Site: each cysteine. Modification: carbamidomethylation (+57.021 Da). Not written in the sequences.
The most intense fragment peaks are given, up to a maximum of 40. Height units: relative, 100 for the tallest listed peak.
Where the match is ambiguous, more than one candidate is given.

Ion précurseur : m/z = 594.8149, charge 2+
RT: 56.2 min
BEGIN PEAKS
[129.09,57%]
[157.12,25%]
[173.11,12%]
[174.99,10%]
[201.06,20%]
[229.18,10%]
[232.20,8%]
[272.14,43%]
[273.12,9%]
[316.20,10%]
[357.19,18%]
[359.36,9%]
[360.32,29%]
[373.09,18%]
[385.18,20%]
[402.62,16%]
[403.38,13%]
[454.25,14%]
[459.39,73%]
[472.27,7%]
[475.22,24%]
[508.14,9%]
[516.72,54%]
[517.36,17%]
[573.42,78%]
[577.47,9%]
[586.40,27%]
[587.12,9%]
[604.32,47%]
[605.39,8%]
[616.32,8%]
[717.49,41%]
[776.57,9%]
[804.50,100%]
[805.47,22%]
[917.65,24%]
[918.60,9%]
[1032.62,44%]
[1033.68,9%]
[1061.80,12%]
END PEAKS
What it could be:
1. [Carbamyl]-IDLSLEDKGR	90%
Chemical formula: C49H85N15O19 | Backbone bonds with an ion: 8 of 9 | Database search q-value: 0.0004 | Measured neutral mass: 1187.615 Da
Peak identities: 232.20 [y2]; 360.32 [y3]; 475.22 [y4]; 604.32 [y5]; 717.49 [y6]; 359.36 [y6²⁺]; 804.50 [y7]; 917.65 [y8]; 459.39 [y8²⁺]; 1032.62 [y9]; 516.72 [y9²⁺]; 157.12 [b1]; 272.14 [b2]; 385.18 [b3]; 472.27 [b4]; 454.25 [b4-H2O]; 129.09 [a1]; 357.19 [a3]; 605.39 [y5 M+1]; 805.47 [y7 M+1]; 918.60 [y8 M+1]; 1033.68 [y9 M+1]

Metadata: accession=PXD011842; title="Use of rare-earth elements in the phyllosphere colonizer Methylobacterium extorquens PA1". Sample species: Methylorubrum extorquens PA1. Sample conditions: strain: PA1; material: bacterial cells. The proteins were cleaved with trypsin. These are HCD spectra acquired on Orbitrap Fusion. Low-resolution MS/MS; allow 0.5 m/z on fragment masses.